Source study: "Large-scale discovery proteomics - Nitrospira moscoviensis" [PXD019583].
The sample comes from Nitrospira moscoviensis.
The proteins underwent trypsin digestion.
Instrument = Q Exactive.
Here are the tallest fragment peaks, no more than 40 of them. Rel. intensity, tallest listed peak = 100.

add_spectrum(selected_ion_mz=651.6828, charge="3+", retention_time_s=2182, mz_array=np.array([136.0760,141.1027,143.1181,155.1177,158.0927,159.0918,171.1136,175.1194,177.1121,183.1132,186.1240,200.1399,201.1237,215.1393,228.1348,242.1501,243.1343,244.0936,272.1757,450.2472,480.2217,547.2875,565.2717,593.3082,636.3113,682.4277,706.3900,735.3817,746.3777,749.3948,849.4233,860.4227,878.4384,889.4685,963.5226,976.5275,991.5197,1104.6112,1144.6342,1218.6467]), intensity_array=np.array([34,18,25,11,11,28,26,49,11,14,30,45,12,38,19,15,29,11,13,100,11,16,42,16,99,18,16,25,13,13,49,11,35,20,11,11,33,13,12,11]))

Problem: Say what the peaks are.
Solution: 143.1181 is int(LG-28); 158.0927 is y1-17; 171.1136 is int(LG); 175.1194 is y1; 200.1399 is int(IN-28); 215.1393 is a2; 228.1348 is int(IN); 243.1343 is b2; 244.0936 is int(ADG); 450.2472 is y4; 565.2717 is y5; 593.3082 is b6; 636.3113 is y6; 706.3900 is b7; 735.3817 is y7; 749.3948 is y14^2; 849.4233 is y8; 860.4227 is b9-18; 878.4384 is b9; 963.5226 is a10; 991.5197 is b10; 1104.6112 is b11; 1218.6467 is b12

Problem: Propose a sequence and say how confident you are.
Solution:
  LEGVGHLGDLINVADGFAR, 99%